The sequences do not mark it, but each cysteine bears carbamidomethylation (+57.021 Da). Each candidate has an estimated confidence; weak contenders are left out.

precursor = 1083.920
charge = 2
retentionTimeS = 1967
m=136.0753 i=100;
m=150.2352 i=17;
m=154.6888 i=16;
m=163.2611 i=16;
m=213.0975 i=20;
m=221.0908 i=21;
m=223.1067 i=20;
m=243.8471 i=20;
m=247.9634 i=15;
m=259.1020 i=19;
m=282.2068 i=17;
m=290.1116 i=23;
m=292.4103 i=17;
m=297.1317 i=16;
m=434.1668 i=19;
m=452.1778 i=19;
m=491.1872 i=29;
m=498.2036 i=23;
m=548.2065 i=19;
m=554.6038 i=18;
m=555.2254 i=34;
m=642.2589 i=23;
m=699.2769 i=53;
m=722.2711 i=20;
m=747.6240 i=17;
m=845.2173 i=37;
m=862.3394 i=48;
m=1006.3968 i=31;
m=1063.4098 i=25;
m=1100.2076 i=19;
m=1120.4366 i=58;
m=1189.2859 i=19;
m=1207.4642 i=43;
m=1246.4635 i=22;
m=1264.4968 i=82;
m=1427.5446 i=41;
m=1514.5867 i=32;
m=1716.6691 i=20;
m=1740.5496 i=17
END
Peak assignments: 213.0975 = y2 +HG, 498.2036 = y7, 555.2254 = y8 +G, 642.2589 = y9 +S, 699.2769 = y10 +G, 862.3394 = y11 +Y, 1006.3968 = y13 +GS, 1063.4098 = y14 +G, 1120.4366 = y15 +G, 1207.4642 = y16 +S, 1264.4968 = y17 +G, 1427.5446 = y18 +Y, 1514.5867 = y19 +S, 452.1778 = b5, 1246.4635 = y17-H2O, 290.1116 = b3-H2O, 434.1668 = b5-H2O, 491.1872 = b6-H2O, 548.2065 = b7-H2O, 722.2711 = b9-H2O, 221.0908 = int(YG), 259.1020 = int(GSGG), 136.0753 = imm(Y)
Assignment: GSYGSGGSSYGSGGGSYGSGGGGGGHG (confident)
PTMs: none | Molecular formula: C86H119N29O38 | Intensity explained: 73% | Cleavages seen: 14 of 26 | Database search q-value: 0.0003 | Protein match: Keratin, type II cytoskeletal 1 (KRT1, P04264) | Residues: 550-576 | Protein's organism: Homo sapiens

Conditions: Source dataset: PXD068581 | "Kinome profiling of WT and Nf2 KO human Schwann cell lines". Taxonomy: Homo sapiens. Sample details: strain: hTERT ipn02.3 2lambda Schwann cell line; material: cultured Schwann cells; genotype: NF2 knockout; clone: NF2 knockout clone 3; medium: DMEM with 10% fetal bovine serum; extract: multiplexed kinase inhibitor bead (MIB) enrichment. The digesting enzyme was trypsin. Note that the data were acquired on Q Exactive HF with HCD fragmentation.